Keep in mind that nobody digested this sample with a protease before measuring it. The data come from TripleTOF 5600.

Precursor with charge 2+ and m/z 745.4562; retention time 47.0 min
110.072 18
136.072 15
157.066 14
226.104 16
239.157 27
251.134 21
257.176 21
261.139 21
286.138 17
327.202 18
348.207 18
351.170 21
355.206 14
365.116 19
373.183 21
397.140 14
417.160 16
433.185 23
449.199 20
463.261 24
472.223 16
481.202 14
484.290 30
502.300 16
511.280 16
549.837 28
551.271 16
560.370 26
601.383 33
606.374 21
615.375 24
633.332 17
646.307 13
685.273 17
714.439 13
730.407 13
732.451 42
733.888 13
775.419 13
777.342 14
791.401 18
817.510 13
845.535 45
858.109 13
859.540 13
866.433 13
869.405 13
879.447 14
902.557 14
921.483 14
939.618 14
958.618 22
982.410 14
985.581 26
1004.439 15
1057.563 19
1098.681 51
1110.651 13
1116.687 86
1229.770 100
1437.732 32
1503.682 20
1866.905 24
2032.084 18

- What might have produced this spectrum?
  LPLHVATLLTGLLE (98%)

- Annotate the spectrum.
  110.07 -> imm(H); 261.14 -> y2; 348.21 -> internal PLH; 549.84 -> b11-H2O²⁺; 560.37 -> b5; 606.37 -> b12-H2O²⁺; 615.38 -> b12²⁺; 714.44 -> b7-H2O; 732.45 -> b7; 845.54 -> b8; 859.54 -> y8; 958.62 -> b9; 1098.68 -> b11-H2O; 1116.69 -> b11; 1229.77 -> b12

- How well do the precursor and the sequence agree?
  That is an error of +4.2 ppm, since the calculated m/z is 745.4531.

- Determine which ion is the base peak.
  m/z 1229.770 is b12: the first 12 residues (LPLHVATLLTGL), charge 1+.

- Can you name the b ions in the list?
  b5, b7, b8, b9, b11 and b12.